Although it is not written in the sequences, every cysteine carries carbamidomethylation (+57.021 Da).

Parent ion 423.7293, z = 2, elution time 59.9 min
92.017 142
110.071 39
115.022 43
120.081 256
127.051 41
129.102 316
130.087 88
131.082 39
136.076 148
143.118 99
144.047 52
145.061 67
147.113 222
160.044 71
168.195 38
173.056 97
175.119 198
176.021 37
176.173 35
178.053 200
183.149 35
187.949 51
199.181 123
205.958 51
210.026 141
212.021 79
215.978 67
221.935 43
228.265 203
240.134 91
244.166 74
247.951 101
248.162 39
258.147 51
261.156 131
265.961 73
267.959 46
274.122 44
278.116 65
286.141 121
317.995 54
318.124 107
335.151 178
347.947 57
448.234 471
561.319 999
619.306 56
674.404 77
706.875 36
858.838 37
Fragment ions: 175.119 (y1 +R), 335.151 (y2 +C), 448.234 (y3 +L), 561.319 (y4 +L), 674.404 (y5 +I), 173.056 (b2 +DG), 286.141 (b3 +I), 318.124 (y2-17), 145.061 (a2), 258.147 (a3)
First choice: DGILLCR
Confidence: confident
Alternative assignments: nothing close
Mods: only the fixed ones; Calculated monoisotopic mass: 845.4429 Da; Share of listed intensity explained: 40%; Observed mass: 845.444 Da; Residues whose order the peaks leave open: D1-G2

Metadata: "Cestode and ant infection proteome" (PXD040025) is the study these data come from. Material from Temnothorax nylanderi was analysed. The protease used was trypsin. Peptides were fragmented with HCD and the spectra were recorded on Q Exactive HF.